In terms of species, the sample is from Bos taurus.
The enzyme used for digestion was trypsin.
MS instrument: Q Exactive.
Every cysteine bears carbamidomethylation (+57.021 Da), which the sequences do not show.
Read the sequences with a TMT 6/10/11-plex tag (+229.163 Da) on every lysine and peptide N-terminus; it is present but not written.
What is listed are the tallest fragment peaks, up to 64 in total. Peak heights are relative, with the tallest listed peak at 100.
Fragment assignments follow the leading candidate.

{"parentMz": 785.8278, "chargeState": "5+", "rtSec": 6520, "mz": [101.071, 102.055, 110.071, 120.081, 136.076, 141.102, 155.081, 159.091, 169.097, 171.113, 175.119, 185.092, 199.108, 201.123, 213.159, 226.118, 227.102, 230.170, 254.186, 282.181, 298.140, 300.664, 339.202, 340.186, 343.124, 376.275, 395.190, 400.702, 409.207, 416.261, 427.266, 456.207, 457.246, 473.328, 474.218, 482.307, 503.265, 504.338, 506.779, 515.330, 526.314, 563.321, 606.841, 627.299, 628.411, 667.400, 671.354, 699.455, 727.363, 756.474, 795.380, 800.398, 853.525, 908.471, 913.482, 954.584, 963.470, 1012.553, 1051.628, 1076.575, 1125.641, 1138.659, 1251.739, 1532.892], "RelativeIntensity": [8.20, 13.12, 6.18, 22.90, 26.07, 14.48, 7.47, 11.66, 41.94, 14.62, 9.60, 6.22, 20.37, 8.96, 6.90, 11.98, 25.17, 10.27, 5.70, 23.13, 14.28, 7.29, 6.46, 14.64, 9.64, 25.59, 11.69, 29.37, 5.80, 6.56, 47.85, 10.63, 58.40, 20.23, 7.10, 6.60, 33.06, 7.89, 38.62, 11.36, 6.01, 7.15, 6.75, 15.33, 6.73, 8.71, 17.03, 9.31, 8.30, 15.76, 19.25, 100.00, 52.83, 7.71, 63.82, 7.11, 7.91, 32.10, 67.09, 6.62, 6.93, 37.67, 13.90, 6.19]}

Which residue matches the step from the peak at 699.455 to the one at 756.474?
The observed gap, 57.019, agrees with the residue mass of glycine (G), 57.021.

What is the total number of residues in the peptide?
Number of residues: 37.

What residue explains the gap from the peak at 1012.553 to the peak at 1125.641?
They sit 113.088 apart, and that matches leucine or isoleucine (L/I) (residue mass 113.084).

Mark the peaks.
175.12,y1
416.26,y3
515.33,y4
628.41,y5
699.46,y6
756.47,y7
853.53,y8
427.27,y8^2+
954.58,y9
1051.63,y10
526.31,y10^2+
1138.66,y11
1251.74,y12
503.27,b3
671.35,b5
800.40,b6
913.48,b7
1012.55,b8
1125.64,b9
141.10,int. AP-CO
155.08,int. PG
169.10,int. AP
171.11,int. PT-CO
185.09,int. SP
199.11,int. PT
201.12,int. LS
213.16,int. LV
226.12,int. PGA
227.10,int. PE
282.18,int. LPA
298.14,int. PAE
339.20,int. PGAL
340.19,int. PEL
395.19,int. PAPE
627.30,int. PELSAE
101.07,Imm-Q
102.06,Imm-E
230.17,cleaved tag

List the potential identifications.
DSAPAELVLSDGTLPAPELSAEPAILSPTPGALVQLR (confidence 0.90)

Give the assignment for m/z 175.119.
For m/z 175.119, the assignment is y1: the last residue (R), charge 1+.

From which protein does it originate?
Alpha-1B-glycoprotein (A1BG, Q2KJF1), residues 296 to 332.